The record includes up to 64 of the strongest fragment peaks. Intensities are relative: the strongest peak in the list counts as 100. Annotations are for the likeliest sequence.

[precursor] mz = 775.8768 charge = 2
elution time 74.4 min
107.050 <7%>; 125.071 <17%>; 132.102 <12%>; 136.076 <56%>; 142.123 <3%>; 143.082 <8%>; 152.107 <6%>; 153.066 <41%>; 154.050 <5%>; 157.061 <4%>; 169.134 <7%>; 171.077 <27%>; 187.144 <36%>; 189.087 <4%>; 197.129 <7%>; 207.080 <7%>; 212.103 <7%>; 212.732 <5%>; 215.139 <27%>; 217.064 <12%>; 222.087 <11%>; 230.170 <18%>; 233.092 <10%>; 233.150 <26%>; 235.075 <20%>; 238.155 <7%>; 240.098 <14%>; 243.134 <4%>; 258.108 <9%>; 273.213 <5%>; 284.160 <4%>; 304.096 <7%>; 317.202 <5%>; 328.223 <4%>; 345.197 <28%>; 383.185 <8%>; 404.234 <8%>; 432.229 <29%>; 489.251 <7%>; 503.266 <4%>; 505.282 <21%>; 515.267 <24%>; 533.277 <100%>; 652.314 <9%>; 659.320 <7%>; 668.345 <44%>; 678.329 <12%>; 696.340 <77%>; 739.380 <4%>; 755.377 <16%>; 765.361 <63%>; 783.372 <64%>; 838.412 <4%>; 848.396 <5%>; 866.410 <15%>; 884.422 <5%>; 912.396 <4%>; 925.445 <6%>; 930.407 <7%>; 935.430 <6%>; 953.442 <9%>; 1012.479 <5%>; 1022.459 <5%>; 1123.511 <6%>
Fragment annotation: y1 +L at 132.102, y2 +T at 233.150, b1 +[TMT6plex]-D at 345.197, b2 +S at 432.229, b3 +T at 533.277, b4 +Y at 696.340, b5 +S at 783.372, b6 +M[Oxidation] at 930.407, y2-H2O at 215.139, y3-H2O at 328.223, b3-H2O at 515.267, b4-H2O at 678.329, b5-H2O at 765.361, b6-CH4SO at 866.410, b6-H2O at 912.396, b7-CH4SO at 953.442, a1 at 317.202, a2 at 404.234, a3 at 505.282, a4 at 668.345, a5 at 755.377, internal ST-H2O at 171.077, internal ST at 189.087, internal SM[Oxidation]-CO at 207.080, internal SM[Oxidation]-H2O at 217.064, internal SM[Oxidation] at 235.075, imm. Y at 136.076, cleaved tag at 230.170
Putative peptide: [TMT6plex]-DSTYSM[Oxidation]SSTLTL, 99%
Mods: a TMT 6/10/11-plex tag on the N-terminus and oxidation on M6
Chemical formula: C62[13C]4H108N13[15N]O26S
Monoisotopic mass: 1549.7384 Da
Mass error: +0.4 ppm
Intensity explained: 71%
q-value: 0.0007
Measured neutral mass: 1549.739 Da
Cleavage: one end was not made by the enzyme

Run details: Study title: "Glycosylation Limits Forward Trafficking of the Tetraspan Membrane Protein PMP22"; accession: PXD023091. The biological material was derived from Homo sapiens. HEK293 cells transfected with myc-PMP22 variants; anti-myc co-IP from CHAPS lysates, chloroform/methanol precipitation, trypsin digestion, TMT 6-plex labelling; MudPIT LC-MS/MS on Q Exactive HF or Exploris 480, DDA HCD. Recorded for this sample: strain: HEK293; material: cell lysate; treatment: anti-myc co-immunoprecipitation (PMP22 bait); extract: anti-myc immunoprecipitate; method: TMT 6-plex, MudPIT LC-MS/MS. The sample was digested using trypsin. Fragmentation used: HCD.